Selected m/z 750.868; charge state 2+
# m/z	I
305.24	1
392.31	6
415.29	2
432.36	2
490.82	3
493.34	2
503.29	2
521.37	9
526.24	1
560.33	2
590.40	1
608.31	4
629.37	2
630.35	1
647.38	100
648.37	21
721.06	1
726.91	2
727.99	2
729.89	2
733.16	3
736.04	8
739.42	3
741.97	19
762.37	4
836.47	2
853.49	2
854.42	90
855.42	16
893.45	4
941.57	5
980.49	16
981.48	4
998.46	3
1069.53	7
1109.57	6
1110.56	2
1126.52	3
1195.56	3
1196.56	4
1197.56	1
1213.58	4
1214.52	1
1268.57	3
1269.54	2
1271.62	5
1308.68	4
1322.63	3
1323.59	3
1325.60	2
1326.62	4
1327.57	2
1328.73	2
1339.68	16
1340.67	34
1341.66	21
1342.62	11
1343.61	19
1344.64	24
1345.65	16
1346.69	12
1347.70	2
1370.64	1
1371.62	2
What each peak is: 392.31 [b1], 490.82 [y10^2+], 493.34 [a2], 521.37 [b2], 590.40 [b3-H2O], 608.31 [b3], 629.37 [y7-H2O], 647.38 [y7], 648.37 [y7 isotope], 739.42 [b4], 741.97 [precursor-H2O^2+], 762.37 [y8], 854.42 [b5], 855.42 [b5 isotope], 893.45 [y9], 941.57 [b6], 980.49 [y10], 998.46 [b7], 1069.53 [b8], 1109.57 [y11], 1110.56 [y11 isotope], 1126.52 [b9], 1195.56 [b10-H2O], 1196.56 [b10-NH3], 1197.56 [b10-NH3 isotope], 1213.58 [b10], 1214.52 [b10 isotope], 1308.68 [b11-H2O], 1326.62 [b11], 1327.57 [b11 isotope]
ID: [TMTpro]-SESMDSGAGSIR
Chance of being right: 99%
Modified residues: a TMTpro tag on the N-terminus
Chemical formula: C53[13C]7H102N16[15N]2O24S
Calculated monoisotopic mass: 1499.7211 Da
Intensity explained: 62%
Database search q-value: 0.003
Neutral mass: 1499.721 Da
Specificity: one end was not made by the enzyme

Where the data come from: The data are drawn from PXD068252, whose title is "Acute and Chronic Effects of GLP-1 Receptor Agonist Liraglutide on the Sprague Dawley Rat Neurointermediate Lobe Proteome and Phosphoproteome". Sample species: Rattus norvegicus. Trypsin digestion, TMTpro 16-plex labelling, high pH reversed-phase fractionation (20 fractions), optional TiO2/FeNTA phosphopeptide enrichment, nano-LC-MS/MS on Orbitrap Fusion Lumos. Sample conditions: material: neurointermediate lobe of pituitary; strain: Sprague Dawley; fraction: 12. The protease here was trypsin. Spectra from Orbitrap Fusion Lumos, fragmentation method CID. MS2 resolution: low (0.5 m/z tolerance).